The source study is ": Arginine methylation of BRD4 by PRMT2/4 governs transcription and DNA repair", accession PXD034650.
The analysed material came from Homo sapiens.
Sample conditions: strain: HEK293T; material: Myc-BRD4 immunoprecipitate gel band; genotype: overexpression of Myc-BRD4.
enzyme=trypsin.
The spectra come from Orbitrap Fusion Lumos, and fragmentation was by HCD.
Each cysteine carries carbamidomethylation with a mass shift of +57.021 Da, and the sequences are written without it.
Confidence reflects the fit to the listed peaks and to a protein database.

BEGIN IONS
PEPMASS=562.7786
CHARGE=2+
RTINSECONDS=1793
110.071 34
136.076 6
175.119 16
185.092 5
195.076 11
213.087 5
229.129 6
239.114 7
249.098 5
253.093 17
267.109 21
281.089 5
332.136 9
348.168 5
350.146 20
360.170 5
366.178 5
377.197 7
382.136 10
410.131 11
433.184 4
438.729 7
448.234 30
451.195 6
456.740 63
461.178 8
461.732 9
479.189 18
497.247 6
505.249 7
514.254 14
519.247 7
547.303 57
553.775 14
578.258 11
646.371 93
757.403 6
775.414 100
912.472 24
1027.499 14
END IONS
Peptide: PDHEVVAMAR
How sure: 99%
Competing matches: none found
Modifications: none
Calculated monoisotopic mass: 1123.5444 Da
Precursor mass error: -1.6 ppm
Intensity explained: 92%
Stretches of unproven order: M8-A9
Fragment matches:
y1	175.119
y3	377.197
y4	448.234
y5	547.303
y6	646.371
y7	775.414
y8	912.472
y8++	456.740
y9	1027.499
y9++	514.254
b2	213.087
b3	350.146
b4	479.189
b5	578.258
y2-NH3	229.129
y3-NH3	360.170
y7-H2O	757.403
y9-H2O++	505.249
b2-H2O	195.076
b3-H2O	332.136
b4-H2O	461.178
a2	185.092
a4	451.195
precursor-H2O++	553.775
int HE-CO	239.114
int HE-H2O	249.098
int DH	253.093
int HE	267.109
int HEV-H2O	348.168
int HEV	366.178
int DHE	382.136
Imm-H	110.071